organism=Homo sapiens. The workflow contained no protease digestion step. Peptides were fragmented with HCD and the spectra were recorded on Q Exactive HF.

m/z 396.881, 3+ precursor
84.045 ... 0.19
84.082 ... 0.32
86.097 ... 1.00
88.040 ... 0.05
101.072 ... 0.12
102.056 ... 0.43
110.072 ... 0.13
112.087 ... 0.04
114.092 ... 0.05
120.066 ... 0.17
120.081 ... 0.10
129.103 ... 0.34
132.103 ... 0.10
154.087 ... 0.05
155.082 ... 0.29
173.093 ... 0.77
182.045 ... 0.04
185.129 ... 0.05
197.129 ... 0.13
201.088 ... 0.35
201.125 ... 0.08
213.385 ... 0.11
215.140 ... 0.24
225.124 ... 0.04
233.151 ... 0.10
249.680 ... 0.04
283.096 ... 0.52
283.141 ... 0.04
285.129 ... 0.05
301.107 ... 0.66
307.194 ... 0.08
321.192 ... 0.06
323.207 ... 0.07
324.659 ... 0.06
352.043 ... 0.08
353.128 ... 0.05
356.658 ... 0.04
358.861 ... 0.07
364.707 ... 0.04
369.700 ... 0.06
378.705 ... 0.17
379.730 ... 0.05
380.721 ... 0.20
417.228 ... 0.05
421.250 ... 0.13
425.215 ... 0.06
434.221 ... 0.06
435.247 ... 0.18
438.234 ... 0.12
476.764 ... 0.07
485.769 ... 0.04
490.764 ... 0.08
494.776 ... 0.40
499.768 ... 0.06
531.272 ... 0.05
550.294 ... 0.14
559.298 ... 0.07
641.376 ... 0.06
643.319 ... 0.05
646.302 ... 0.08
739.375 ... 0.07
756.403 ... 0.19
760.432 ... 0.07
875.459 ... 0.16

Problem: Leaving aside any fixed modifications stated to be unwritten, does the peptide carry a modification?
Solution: No modification to report.

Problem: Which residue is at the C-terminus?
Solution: Threonine, symbol T.

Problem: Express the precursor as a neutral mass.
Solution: Neutral mass: 1187.621 Da; formula: (m/z − 1.00728) × 3.

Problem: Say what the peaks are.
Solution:
- y1 +T, 120.066
- y2 +L, 233.151
- y5^2+ +RKQ, 323.207
- y6 +D, 760.432
- y6^2+, 380.721
- y7 +D, 875.459
- y7^2+, 438.234
- y8^2+ +I, 494.776
- y9^2+ +E, 559.298
- b2 +AE, 201.088
- y1-H2O, 102.056
- y2-H2O, 215.140
- y8-H2O^2+, 485.769
- y9-H2O^2+, 550.294
- a2, 173.093
- imm E-H2O, 84.045
- imm K-NH3, 84.082
- imm L/I, 86.097
- imm D, 88.040
- imm Q, 101.072
- imm R-NH3, 112.087

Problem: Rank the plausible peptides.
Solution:
1) AEIDDRKQLT (confidence 0.99)

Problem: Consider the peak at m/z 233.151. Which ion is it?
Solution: That peak, m/z 233.151, is y2: the last 2 residues (LT), charge 1+.

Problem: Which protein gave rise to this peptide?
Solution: Regulation of nuclear pre-mRNA domain-containing protein 1A (RPRD1A, Q96P16), residues 232 to 241.

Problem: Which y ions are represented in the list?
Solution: y1, y2, y5, y6, y7, y8 and y9.